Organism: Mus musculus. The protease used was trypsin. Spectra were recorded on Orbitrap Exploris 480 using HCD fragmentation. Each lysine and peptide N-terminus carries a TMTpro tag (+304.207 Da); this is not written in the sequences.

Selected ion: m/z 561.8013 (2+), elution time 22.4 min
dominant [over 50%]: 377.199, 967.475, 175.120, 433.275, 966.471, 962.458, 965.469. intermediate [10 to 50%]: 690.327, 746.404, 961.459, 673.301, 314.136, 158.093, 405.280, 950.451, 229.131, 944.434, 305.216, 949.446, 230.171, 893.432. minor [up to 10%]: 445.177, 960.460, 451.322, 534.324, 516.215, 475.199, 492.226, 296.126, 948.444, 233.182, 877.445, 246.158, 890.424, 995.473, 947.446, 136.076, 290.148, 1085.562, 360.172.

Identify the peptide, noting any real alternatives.
QPTDMAR
Match confidence: 0.99

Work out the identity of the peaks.
175.120 (y1), 246.158 (y2), 377.199 (y3), 492.226 (y4), 690.327 (y6), 433.275 (b1), 746.404 (b4), 877.445 (b5), 158.093 (y1-17), 229.131 (y2-17), 360.172 (y3-17), 475.199 (y4-17), 673.301 (y6-17), 405.280 (a1), 296.126 (internal-PTD-18), 314.136 (internal-PTD), 445.177 (internal-PTDM), 516.215 (internal-PTDMA), 305.216 (tag ion)